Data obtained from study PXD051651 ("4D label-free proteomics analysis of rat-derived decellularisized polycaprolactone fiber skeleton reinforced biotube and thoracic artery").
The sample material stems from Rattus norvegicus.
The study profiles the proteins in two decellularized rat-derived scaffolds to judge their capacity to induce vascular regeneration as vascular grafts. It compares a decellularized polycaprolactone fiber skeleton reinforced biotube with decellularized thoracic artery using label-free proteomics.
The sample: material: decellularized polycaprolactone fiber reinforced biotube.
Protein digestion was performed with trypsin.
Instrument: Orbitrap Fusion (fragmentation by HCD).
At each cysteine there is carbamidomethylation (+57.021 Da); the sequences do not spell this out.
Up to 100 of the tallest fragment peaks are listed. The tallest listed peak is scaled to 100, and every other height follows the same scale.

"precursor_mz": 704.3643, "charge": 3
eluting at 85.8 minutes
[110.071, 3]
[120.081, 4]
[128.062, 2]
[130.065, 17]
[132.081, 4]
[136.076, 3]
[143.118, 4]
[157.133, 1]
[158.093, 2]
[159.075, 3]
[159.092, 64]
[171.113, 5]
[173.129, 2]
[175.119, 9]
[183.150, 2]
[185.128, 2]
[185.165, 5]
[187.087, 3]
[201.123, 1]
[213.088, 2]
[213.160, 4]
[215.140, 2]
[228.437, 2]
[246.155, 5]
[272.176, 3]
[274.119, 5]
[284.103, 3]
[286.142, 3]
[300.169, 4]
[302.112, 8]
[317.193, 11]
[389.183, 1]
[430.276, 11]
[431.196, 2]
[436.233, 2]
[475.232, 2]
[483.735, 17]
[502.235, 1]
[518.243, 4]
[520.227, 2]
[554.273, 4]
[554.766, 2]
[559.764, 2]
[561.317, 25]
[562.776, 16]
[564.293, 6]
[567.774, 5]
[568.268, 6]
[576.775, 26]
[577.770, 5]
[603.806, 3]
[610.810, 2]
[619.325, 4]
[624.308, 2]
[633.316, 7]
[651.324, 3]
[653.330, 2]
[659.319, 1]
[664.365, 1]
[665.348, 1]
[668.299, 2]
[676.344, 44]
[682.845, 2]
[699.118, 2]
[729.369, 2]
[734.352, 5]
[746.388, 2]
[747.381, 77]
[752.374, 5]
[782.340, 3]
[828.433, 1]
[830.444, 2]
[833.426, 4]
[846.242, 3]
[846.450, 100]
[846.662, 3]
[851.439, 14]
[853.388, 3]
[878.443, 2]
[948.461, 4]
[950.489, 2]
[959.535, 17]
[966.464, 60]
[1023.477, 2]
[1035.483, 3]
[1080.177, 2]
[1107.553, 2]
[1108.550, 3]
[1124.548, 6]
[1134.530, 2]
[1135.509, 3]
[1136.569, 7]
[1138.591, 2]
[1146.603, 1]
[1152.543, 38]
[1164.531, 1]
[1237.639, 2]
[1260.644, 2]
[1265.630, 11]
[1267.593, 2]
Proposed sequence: LANHQSTVDWIVADMLAAR, 99%
Explained intensity: 80%
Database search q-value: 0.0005
Source protein: 1-acylglycerol-3-phosphate O-acyltransferase 5 (Agpat5, A0ABK0M2Y8)
Protein positions: 90-108
Organism: Rattus norvegicus
Specificity: one end was not made by the enzyme
Order not shown by the fragments: L1-A2, N3-H4
Marked peaks:
846.450: y8
747.381: y7
159.092: imm W
966.464: b9
676.344: y6
1152.543: b10
576.775: b10^2
561.317: y5
959.535: y9
483.735: b9^2
851.439: b8
317.193: y3
430.276: y4
1265.630: b11
175.119: y1
302.112: int DW
633.316: b11^2
564.293: b5
1124.548: a10
734.352: b7-H2O
752.374: b7
185.165: int IV-CO
246.155: y2
171.113: int VA
274.119: int DW-CO
567.774: b10-H2O^2
833.426: b8-H2O
213.160: int IV
948.461: b9-H2O
143.118: int VA-CO
300.169: y3-NH3
110.071: imm H
1135.509: b10-NH3
651.324: b6
286.142: int VAD
431.196: int ADML
185.128: b2
1260.644: y11
436.233: b4
624.308: b11-H2O^2
729.369: y7-H2O
682.845: b12^2
1237.639: a11
173.129: int TV-CO
1134.530: b10-H2O
158.093: y1-NH3
659.319: y6-NH3
828.433: y8-H2O
157.133: a2
201.123: int TV